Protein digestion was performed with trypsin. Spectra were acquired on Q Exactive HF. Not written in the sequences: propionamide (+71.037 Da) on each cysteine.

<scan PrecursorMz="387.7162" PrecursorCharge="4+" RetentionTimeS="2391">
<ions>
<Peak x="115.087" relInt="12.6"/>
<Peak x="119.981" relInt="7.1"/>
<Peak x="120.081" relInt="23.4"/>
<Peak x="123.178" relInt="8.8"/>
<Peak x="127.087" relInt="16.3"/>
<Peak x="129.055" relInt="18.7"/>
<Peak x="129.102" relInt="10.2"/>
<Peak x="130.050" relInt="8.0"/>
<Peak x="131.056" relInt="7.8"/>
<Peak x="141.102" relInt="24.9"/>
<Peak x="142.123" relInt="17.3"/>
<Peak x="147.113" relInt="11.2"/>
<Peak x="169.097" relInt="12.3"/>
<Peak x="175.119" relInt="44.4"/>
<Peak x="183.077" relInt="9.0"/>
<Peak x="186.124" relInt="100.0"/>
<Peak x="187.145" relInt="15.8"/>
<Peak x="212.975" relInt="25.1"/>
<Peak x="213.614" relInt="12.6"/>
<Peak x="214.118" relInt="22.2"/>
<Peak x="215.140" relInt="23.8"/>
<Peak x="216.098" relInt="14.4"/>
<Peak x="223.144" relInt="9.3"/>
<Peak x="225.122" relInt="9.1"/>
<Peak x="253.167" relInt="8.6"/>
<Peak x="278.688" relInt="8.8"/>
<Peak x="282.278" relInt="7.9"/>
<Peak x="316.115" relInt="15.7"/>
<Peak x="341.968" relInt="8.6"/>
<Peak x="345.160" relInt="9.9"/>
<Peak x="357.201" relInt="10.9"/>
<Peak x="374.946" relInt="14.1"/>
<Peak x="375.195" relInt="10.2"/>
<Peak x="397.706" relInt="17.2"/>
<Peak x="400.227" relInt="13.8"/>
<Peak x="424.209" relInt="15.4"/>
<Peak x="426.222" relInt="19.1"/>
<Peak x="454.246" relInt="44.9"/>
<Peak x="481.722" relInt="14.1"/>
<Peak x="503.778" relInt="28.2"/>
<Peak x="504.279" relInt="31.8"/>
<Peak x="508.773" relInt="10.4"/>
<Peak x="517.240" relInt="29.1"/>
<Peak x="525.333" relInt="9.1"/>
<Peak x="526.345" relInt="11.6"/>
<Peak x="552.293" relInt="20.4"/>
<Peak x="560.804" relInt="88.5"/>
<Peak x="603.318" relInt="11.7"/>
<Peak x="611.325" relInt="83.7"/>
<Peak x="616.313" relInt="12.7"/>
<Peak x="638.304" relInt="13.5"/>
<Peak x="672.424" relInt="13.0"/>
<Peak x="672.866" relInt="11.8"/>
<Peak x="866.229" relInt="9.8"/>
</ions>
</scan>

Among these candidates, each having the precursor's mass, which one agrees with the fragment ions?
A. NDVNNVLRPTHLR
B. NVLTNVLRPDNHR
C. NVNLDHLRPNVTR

B, which is NVLTNVLRPDNHR. b and y ions matched in the spectrum: 1 for A, 10 for B and 2 for C.

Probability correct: 99%
Peaks accounted for: {"y1": 175.12, "y3": 426.22, "y3^2": 213.61, "y5": 638.30, "y6^2": 397.71, "y7^2": 454.25, "y8^2": 503.78, "y9^2": 560.80, "y10^2": 611.33, "b2": 214.12, "y9-NH3^2": 552.29, "a2": 186.12, "internal-LT-CO": 187.15, "internal-LT": 215.14, "internal-TN": 216.10, "y8^2 13C": 504.28}